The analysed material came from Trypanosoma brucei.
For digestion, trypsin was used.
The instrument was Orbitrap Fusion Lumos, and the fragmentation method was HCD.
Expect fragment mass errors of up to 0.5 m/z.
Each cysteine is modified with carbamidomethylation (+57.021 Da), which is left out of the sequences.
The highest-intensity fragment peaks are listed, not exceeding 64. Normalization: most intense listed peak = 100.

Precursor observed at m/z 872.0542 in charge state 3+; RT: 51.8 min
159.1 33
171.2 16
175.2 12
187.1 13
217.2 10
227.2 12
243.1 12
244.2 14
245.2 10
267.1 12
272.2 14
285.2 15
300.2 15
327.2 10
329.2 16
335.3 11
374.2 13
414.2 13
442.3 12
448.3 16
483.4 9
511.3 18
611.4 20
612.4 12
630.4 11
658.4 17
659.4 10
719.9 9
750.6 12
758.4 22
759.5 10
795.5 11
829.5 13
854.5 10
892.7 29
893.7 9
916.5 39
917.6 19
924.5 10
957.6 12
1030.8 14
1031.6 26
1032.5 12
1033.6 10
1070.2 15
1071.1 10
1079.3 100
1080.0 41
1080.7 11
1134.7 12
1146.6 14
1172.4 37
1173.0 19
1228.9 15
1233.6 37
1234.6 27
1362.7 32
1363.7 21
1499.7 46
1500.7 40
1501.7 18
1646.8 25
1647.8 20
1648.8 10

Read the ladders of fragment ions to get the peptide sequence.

The precursor's neutral mass is 2613.141 Da, given m/z 872.0542 and charge 3+.

y ladder (C-terminus first), start = water + proton (19.018):
y1 175.2: +156.2 = R
y2 335.3: +160.1 = C(+57.02)
y3 448.3: +113.0 = L/I
y4 611.4: +163.1 = Y
y5 758.4: +147.0 = F
y6 829.5: +71.1 = A
y7 916.5: +87.0 = S
y8 1031.6: +115.1 = D
y9 1146.6: +115.0 = D
y10 1233.6: +87.0 = S
y11 1362.7: +129.1 = E
y12 1499.7: +137.0 = H
y13 1646.8: +147.1 = F
MH+ exceeds the last y ion by 967.3, corresponding to a gap (residues unknown)

Here is the b series, read from the N-terminus and starting from a proton (1.007):
b2 159.1: +158.1 = a gap, perhaps A + S, or G + T
b3 272.2: +113.1 = L/I
b4 329.2: +57.0 = G

b 329.2 plus y 1646.8 differs from the neutral mass plus two protons by 639.2 = a gap (residues unknown)

Sequence with mass gaps: (158.1 Da)LG(639.2 Da)FHESDDSAFYLCR. Any L could be I.

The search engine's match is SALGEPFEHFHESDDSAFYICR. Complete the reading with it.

158.1 Da is SA, whose residues add up to 158.069.
639.2 Da is EPFEH, whose residues add up to 639.265.
Its calculated mass is 2613.123 Da, and the precursor gives 2613.141.

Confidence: very strong
Explained peaks: 1079.3 (y17++), 1499.7 (y12), 1500.7 (y12 iso1), 916.5 (y7), 1233.6 (y10), 1172.4 (y19++), 159.1 (b2), 1362.7 (y11), 892.7 (y14++), 1234.6 (y10 iso1), 1031.6 (y8), 1646.8 (y13), 758.4 (y5), 1363.7 (y11 iso1), 611.4 (y4), 1647.8 (y13 iso1), 917.6 (y7 iso1), 329.2 (b4), 448.3 (y3), 1228.9 (y20++), 1070.2 (y17-H2O++), 272.2 (b3), 1030.8 (y16++), 244.2 (a3), 1146.6 (y9), 829.5 (y6), 1032.5 (y8 iso1), 175.2 (y1), 750.6 (y12++), 1134.7 (y18-H2O++), 335.3 (y2), 759.5 (y5 iso1), 719.9 (y17+++)